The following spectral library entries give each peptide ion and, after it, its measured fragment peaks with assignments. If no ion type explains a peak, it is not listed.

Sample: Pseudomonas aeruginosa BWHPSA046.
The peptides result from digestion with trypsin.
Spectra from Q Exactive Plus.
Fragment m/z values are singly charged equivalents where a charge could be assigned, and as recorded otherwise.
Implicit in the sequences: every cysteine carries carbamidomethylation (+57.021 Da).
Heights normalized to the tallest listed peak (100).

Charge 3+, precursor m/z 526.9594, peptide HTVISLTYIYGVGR
110.072 [14] [imm(H)], 136.076 [100] [imm(Y)], 175.119 [11] [y1], 201.125 [3] [TV internal], 215.115 [4] [y2-NH3], 232.141 [3] [y2],
239.115 [14] [b2], 331.209 [4] [y3], 338.184 [4] [b3], 377.182 [10] [YGVG internal], 388.230 [50] [y4], 451.269 [9] [b4],
520.289 [8] [b5-H2O], 538.297 [11] [b5], 551.293 [98] [y5], 633.371 [7] [b6-H2O], 651.382 [6] [b6], 664.379 [35] [y6],
734.420 [47] [b7-H2O], 752.432 [15] [b7], 827.450 [20] [y7], 897.482 [13] [b8-H2O], 915.496 [8] [b8], 928.489 [6] [y8]
ID confidence: 99%

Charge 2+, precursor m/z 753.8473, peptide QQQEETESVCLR
175.119 [25] [y1], 240.098 [41] [b2-NH3], 257.124 [61] [b2], 448.233 [40] [y3], 634.337 [35] [y5], 763.365 [29] [y6],
864.418 [100] [y7], 993.459 [83] [y8], 1122.509 [55] [y9], 1250.570 [31] [y10]
ID confidence: 99%

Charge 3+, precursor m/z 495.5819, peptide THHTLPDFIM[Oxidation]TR
110.071 [42] [imm(H)], 120.081 [100] [imm(F)], 175.119 [46] [y1], 239.114 [26] [b2], 276.167 [10] [y2], 359.202 [22] [y3-CH4SO],
376.173 [15] [b3], 423.200 [27] [y3], 459.208 [19] [b4-H2O], 472.287 [14] [y4-CH4SO], 477.223 [22] [b4], 536.288 [19] [y4],
572.293 [16] [b5-H2O], 590.304 [16] [b5], 619.360 [18] [y5-CH4SO], 683.355 [34] [y5], 734.382 [24] [y6-CH4SO], 798.384 [36] [y6],
831.442 [15] [y7-CH4SO], 877.416 [19] [y7-H2O], 895.435 [43] [y7]
ID confidence: 99%

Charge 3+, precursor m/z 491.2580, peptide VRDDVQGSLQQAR
120.081 [22] [b2-NH3²⁺], 158.093 [8] [y1-NH3], 175.119 [56] [y1], 246.157 [19] [y2], 285.157 [16] [VQG internal], 357.187 [8] [b6²⁺],
374.214 [22] [y3], 386.202 [8] [QGSL internal], 435.229 [8] [y8-H2O²⁺], 486.230 [100] [b4], 502.274 [46] [y4], 557.308 [23] [a5],
585.296 [66] [b5], 615.353 [17] [y5], 702.390 [21] [y6], 713.357 [15] [b6], 759.416 [73] [y7]
ID confidence: 99%

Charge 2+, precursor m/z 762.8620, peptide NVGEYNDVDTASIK
136.076 [21] [imm(Y)], 147.112 [12] [y1], 186.123 [100] [a2], 214.119 [26] [b2], 519.313 [8] [y5], 634.340 [19] [y6],
733.404 [19] [y7], 848.436 [9] [y8], 962.478 [14] [y9], 1125.530 [30] [y10], 1311.600 [55] [y12]
ID confidence: 99%